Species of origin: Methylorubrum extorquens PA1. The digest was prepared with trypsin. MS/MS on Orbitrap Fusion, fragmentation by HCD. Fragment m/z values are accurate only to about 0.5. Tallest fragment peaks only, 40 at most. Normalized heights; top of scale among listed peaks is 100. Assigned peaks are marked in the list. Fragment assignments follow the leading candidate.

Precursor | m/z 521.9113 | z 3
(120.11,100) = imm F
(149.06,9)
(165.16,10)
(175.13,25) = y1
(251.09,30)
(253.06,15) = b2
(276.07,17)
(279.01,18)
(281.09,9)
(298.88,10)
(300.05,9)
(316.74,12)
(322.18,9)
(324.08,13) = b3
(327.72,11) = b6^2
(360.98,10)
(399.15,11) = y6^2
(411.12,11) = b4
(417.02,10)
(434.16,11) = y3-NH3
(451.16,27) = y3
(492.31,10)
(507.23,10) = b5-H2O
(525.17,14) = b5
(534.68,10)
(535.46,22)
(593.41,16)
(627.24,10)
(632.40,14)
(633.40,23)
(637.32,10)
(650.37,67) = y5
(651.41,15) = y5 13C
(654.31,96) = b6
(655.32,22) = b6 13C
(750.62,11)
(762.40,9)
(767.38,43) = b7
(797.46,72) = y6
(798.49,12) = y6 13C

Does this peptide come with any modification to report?
No modifications to list.

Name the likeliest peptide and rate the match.
DHASNELFQAFER, 0.99

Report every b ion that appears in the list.
b2, b3, b4, b5, b6 and b7.